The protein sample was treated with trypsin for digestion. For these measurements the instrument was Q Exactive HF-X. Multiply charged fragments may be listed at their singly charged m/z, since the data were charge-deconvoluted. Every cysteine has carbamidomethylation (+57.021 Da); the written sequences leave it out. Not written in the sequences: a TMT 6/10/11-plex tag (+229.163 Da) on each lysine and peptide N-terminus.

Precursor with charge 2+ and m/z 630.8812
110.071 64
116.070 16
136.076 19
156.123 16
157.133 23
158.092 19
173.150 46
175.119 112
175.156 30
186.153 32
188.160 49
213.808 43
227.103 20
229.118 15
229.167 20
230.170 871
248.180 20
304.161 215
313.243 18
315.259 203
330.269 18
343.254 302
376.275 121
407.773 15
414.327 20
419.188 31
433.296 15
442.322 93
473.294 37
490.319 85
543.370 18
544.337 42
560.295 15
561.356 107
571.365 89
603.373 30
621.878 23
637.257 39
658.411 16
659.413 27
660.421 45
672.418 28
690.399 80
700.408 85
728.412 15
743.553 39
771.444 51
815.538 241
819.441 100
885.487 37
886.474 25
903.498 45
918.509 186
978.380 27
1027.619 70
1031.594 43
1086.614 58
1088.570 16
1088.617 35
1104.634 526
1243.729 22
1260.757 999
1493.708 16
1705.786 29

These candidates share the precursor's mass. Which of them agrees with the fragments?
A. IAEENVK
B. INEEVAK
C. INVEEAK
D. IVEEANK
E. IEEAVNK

D. Matched b and y ions by option: 4 for A, 4 for B, 4 for C, 12 for D and 7 for E.

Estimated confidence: 0.99
Peak annotations: tag ion 230.17, a1 315.26, b1 343.25, y1 376.28, a2 414.33, b2 442.32, y2-NH3 473.29, y2 490.32, a3 543.37, y3 561.36, b3 571.37, parent-H2O(2+) 621.88, a4 672.42, y4 690.40, b4 700.41, b5 771.44, y5 819.44, b6 885.49, y6 918.51, parent 1260.76